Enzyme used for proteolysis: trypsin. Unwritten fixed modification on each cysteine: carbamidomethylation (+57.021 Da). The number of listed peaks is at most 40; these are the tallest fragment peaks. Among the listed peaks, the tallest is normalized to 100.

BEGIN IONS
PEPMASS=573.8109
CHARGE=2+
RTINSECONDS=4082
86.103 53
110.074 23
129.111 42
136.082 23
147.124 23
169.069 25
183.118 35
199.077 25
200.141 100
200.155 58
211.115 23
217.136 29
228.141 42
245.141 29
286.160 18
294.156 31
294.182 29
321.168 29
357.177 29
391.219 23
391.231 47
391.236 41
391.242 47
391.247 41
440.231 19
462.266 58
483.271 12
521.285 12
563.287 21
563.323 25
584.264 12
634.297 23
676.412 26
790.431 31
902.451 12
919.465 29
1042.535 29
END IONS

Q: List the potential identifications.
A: NLENLTAPFK (0.99)

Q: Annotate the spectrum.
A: a2 200.141 | y4 462.266 | b2 228.141 | y3 391.236 | y7 790.431 | y2 294.182 | b3 357.177 | y8 919.465 | y6 676.412 | y5 563.323 | b2-NH3 211.115 | y8-NH3 902.451

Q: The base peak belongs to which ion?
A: m/z 200.141 is identified as a2, representing the first 2 residues (NL), charge 1+, minus CO.

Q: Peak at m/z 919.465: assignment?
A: Ion y8 is the peak at m/z 919.465: the last 8 residues (ENLTAPFK), charge 1+.